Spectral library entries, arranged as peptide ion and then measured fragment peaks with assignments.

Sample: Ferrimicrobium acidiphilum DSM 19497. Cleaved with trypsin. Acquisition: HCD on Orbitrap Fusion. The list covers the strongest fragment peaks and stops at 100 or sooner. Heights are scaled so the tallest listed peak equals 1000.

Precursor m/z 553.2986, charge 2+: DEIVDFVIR
mz[140.530]=59
mz[141.314]=68
mz[159.317]=64
mz[173.397]=694
mz[201.198]=71
mz[217.082]=313 <a2>
mz[245.077]=508 <b2>
mz[288.204]=80 <y2>
mz[358.161]=191 <b3>
mz[534.343]=191 <y4>
mz[649.369]=615 <y5>
mz[658.399]=134
mz[748.437]=1000 <y6>
mz[861.524]=428 <y7>
mz[862.516]=120
mz[943.488]=109
How sure: 0.99

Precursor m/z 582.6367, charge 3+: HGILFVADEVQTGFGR
mz[173.383]=560
mz[173.403]=1000
mz[196.922]=170
mz[219.971]=176
mz[239.762]=184
mz[245.079]=206 <int. DE>
mz[380.690]=210
mz[421.254]=215 <b4>
mz[436.232]=363 <y4>
mz[537.283]=650 <y5>
mz[568.326]=434 <b5>
mz[648.302]=246 <y6-NH3>
mz[652.092]=233
mz[665.340]=958 <y6>
mz[667.391]=447 <b6>
mz[710.439]=222 <a7>
mz[711.358]=309 <y13-NH3²⁺>
mz[738.428]=356 <b7>
mz[798.633]=224
mz[853.460]=372 <b8>
mz[874.421]=302
mz[887.478]=236
mz[982.502]=751 <b9>
mz[1626.380]=273
How sure: 0.99

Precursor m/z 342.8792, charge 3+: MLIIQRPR
mz[103.445]=21
mz[104.053]=312 <M immonium>
mz[112.087]=33 <R-NH3 immonium>
mz[112.494]=22
mz[122.118]=19
mz[124.146]=22
mz[133.334]=23
mz[146.438]=24
mz[149.318]=24
mz[150.103]=29
mz[167.555]=25
mz[167.685]=33
mz[172.115]=239
mz[173.390]=212
mz[175.119]=65 <y1>
mz[180.282]=27
mz[192.008]=33
mz[195.902]=31
mz[199.180]=300 <int. LI-CO>
mz[217.137]=421 <a2>
mz[227.175]=98 <int. LI>
mz[242.151]=33 <int. IQ>
mz[245.133]=45 <b2>
mz[272.172]=126 <y2>
mz[278.667]=33 <y4²⁺>
mz[326.700]=56 <y5-NH3²⁺>
mz[335.211]=220 <y5²⁺>
mz[391.754]=1000 <y6²⁺>
mz[411.244]=51 <y3-NH3>
mz[448.295]=929 <y7²⁺>
mz[448.859]=37
mz[453.287]=177 <b4-H2O>
mz[514.313]=34
mz[522.278]=48
mz[539.304]=281 <y4-NH3>
mz[556.329]=122 <y4>
mz[609.381]=44
mz[626.399]=48
mz[627.398]=53
mz[652.390]=330 <y5-NH3>
mz[669.418]=176 <y5>
mz[739.480]=47
mz[765.473]=47 <y6-NH3>
mz[782.497]=43 <y6>
How sure: 0.99

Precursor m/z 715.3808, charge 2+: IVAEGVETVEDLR
mz[142.597]=31
mz[148.296]=47
mz[158.191]=44
mz[173.091]=47
mz[173.382]=124
mz[173.401]=335
mz[175.118]=36 <y1>
mz[182.385]=37
mz[185.165]=333 <a2>
mz[196.516]=37
mz[204.643]=44
mz[213.160]=343 <b2>
mz[258.109]=65 <int. AEG>
mz[284.198]=133 <b3>
mz[288.204]=179 <y2>
mz[357.177]=72 <int. VAEG>
mz[413.239]=72 <b4>
mz[456.253]=64
mz[532.274]=82 <y4>
mz[600.302]=70 <y11-H2O²⁺>
mz[609.303]=84 <y11²⁺>
mz[631.343]=82 <y5>
mz[696.492]=54
mz[697.360]=141
mz[732.392]=229 <y6>
mz[843.415]=64
mz[861.435]=541 <y7>
mz[870.740]=53
mz[960.501]=125 <y8>
mz[1017.527]=649 <y9>
mz[1146.566]=350 <y10>
mz[1199.627]=54
mz[1217.605]=1000 <y11>
How sure: 0.99

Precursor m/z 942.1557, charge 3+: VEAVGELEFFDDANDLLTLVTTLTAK
mz[173.384]=600
mz[173.404]=797
mz[300.155]=213 <b3>
mz[319.197]=155 <y3>
mz[348.836]=107
mz[399.228]=127 <b4>
mz[438.785]=138
mz[480.913]=106
mz[533.326]=117 <y5>
mz[634.378]=349 <y6>
mz[698.368]=173 <b7>
mz[733.449]=526 <y7>
mz[735.466]=135
mz[827.411]=316 <b8>
mz[846.533]=405 <y8>
mz[947.583]=1000 <y9>
mz[974.486]=204 <b9>
mz[975.506]=130
mz[1060.666]=578 <y10>
mz[1651.710]=330 <b15>
How sure: 0.99